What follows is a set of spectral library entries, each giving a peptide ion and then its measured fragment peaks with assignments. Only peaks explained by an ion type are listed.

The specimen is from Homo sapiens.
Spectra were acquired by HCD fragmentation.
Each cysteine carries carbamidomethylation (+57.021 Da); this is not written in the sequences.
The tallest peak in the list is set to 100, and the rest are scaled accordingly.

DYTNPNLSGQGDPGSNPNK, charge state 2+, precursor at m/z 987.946
198.087 2 internal TN-H2O
212.103 15 internal NP
216.098 2 internal TN
251.102 17 a2
261.156 3 y2
279.098 15 b2
325.188 7 internal PNL
358.208 23 y3
362.135 14 b3-H2O
380.144 8 b3
412.218 3 internal PNLS
439.230 2 internal NPNL
472.251 8 y4
476.178 10 b4-H2O
591.241 2 b5
688.259 3 b6-NH3
695.348 2 y7-H2O
713.359 100 y7
732.843 10 y15-NH3++
741.352 51 y15++
789.865 2 y16-NH3++
801.340 6 b7-NH3
818.371 12 b7
885.401 20 y9
979.423 3 prec-NH3++
1013.466 3 y10
1070.486 34 y11
1157.513 52 y12
1245.495 3 b12-NH3
1270.607 7 y13
1481.691 42 y15
Chance of being right: 99%

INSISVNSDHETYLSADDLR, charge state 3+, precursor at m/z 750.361
110.072 7 Imm-H
136.076 4 Imm-Y
173.129 11 internal SI-CO
175.119 14 y1
183.113 15 internal SI-H2O
184.071 5 internal NS-H2O
200.140 5 a2
201.124 7 internal SI
202.083 9 internal NS
211.108 15 b2-NH3
228.135 29 b2
271.174 5 y2-NH3
288.203 100 y2
297.156 34 b3-H2O
298.139 4 b3-NH3
315.167 19 b3
403.231 17 y3
518.259 5 y4
589.297 10 y5
660.314 7 y11++
676.327 38 y6
789.413 22 y7
809.854 3 y14-NH3++
818.365 10 y14++
867.902 9 y15++
902.410 6 y16-H2O++
911.417 27 y16++
952.478 17 y8
967.961 5 y17++
1002.467 4 y18-H2O++
1002.971 6 y18-NH3++
1011.476 17 y18++
1035.504 3 y9-H2O
1053.520 25 y9
1059.488 4 y19-H2O++
1068.496 5 y19++
1164.555 3 y10-H2O
1182.566 14 y10
1319.622 10 y11
1434.654 4 y12
1521.675 3 y13
1635.729 4 y14
Chance of being right: 99%

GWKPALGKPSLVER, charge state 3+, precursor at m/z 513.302
158.094 2 y1-NH3
159.092 4 Imm-W
175.120 26 y1
216.114 12 a2
244.110 8 b2
282.183 15 internal PAL
299.209 6 internal LGK
339.206 8 internal PALG
350.705 6 y6++
403.230 4 y3
467.300 16 internal PALGK
516.316 10 y4
583.853 10 y11++
603.348 16 y5
682.392 5 b13++
683.384 5 y6-NH3
700.403 100 y6
710.394 4 b7
885.519 14 y8
998.597 9 y9
Chance of being right: 99%